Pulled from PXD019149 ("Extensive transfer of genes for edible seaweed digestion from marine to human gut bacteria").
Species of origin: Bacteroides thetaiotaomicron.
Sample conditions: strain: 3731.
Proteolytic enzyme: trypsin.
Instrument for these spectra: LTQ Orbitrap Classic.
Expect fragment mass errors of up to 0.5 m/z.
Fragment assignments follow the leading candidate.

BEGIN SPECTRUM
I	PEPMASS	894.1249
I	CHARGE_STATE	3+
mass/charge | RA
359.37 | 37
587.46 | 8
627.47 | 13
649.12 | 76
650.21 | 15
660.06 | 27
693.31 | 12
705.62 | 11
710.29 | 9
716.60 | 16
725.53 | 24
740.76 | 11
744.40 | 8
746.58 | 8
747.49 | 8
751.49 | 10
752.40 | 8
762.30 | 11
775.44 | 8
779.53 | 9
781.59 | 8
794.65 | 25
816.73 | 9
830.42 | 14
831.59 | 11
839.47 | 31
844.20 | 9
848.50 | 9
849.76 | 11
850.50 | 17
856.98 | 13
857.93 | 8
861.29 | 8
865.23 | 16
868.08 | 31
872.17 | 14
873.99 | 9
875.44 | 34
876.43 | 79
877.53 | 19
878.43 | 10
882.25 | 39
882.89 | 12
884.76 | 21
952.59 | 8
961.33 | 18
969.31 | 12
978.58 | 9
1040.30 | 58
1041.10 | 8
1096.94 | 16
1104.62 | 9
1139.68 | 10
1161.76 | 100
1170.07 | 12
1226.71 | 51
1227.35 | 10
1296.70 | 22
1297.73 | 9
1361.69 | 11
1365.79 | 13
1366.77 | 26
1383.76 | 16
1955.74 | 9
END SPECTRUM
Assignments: y3 at 359.37; y7 at 725.53; y8 at 839.47; y9 at 952.59; y17²⁺ at 875.44; y20²⁺ at 1040.30; b7 at 861.29; b10 at 1104.62; b16²⁺ at 865.23; b18²⁺ at 978.58; b22²⁺ at 1161.76; b13-H2O at 1383.76
Possible sequences:
- QEDMPFLADGTPVDIVLNPLGVPSR (confidence 0.90)
Theoretical neutral mass: 2679.3578 Da
Protein match: DNA-directed RNA polymerase subunit beta (rpoB, Q8A469)
Protein positions: 1066-1090
Species: Bacteroides thetaiotaomicron
Precursor neutral mass: 2679.353 Da
Order not shown by the fragments: Q1-P5, F6-L7, D9-G10, T11-V16, P19-V22, P23-R25